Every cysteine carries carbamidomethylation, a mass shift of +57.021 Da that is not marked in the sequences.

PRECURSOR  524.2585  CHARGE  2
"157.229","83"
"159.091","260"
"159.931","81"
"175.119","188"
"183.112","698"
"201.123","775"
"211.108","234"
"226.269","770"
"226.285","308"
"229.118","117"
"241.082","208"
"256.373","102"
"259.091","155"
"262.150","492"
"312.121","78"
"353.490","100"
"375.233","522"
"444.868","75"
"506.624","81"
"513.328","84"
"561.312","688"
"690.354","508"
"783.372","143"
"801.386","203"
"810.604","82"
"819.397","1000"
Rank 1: EVEEWLSR - 99%
PTMs: none | Theoretical neutral mass: 1046.5033 Da | Source protein: Glutamyl-tRNA reductase (HemA, Q9FPR7) | Location: 147-154 | Species: Chlamydomonas reinhardtii | Precursor neutral mass: 1046.502 Da | Residues the ladder does not order: E1-V2
Fragment ions: 819.397 is y6; 201.123 is a2; 561.312 is y4; 375.233 is y3; 690.354 is y5; 262.150 is y2; 159.091 is imm W; 211.108 is b2-H2O; 241.082 is EE-H2O internal; 801.386 is y6-H2O; 175.119 is y1; 259.091 is EE internal; 229.118 is b2

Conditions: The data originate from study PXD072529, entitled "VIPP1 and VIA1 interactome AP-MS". Organisms in this study: Synechocystis sp. PCC 6803 and Chlamydomonas reinhardtii. Experimental condition: extract: co-immunoprecipitation eluate, in-gel trypsin digest. The enzyme used for digestion was trypsin. Ion dissociation was performed by HCD.